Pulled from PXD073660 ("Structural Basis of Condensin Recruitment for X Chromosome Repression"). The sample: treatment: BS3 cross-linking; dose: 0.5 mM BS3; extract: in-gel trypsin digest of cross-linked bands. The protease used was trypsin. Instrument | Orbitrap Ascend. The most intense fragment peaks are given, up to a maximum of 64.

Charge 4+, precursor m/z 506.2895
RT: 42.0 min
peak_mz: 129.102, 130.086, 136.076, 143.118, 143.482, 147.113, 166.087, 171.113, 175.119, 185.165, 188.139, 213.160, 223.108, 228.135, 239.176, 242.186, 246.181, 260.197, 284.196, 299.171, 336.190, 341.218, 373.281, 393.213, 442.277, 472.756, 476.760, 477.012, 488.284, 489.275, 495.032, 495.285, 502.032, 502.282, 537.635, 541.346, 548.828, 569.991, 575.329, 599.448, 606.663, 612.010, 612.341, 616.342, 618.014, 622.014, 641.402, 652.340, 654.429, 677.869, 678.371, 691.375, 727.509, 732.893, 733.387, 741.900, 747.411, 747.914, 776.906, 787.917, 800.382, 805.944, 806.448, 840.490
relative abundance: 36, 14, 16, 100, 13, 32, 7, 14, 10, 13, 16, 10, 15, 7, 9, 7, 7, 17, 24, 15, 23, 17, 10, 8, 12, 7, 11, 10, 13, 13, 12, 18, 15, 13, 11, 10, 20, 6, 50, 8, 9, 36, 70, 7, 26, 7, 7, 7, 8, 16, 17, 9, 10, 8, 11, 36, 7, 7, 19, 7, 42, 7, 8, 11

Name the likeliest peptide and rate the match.
(cam)-LQLKQEEIRADNGPIIK [fairly high]

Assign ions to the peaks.
129.102: y1-H2O
130.086: y1-NH3
143.118: a1
147.113: y1
171.113: b1
242.186: y2-H2O
260.197: y2
299.171: b2
373.281: y3
502.032: precursor-NH3^4+
502.282: precursor-NH3^4+ M+1
537.635: y14^3+
548.828: y10^2+
575.329: y15^3+
618.014: y16^3+
641.402: y6
677.869: y12^2+
678.371: y12^2+ M+1
691.375: b11^2+
732.893: y13-H2O^2+
733.387: y13-NH3^2+
741.900: y13^2+
776.906: b13^2+
805.944: y14^2+
806.448: y14^2+ M+1

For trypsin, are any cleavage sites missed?
2 found, after K4 and R9.

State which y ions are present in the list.
y1, y2, y3, y6, y10, y12, y13, y14, y15 and y16.

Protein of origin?
Chromosome condensation protein dpy-27 (dpy-27, P48996), residues 807 to 823.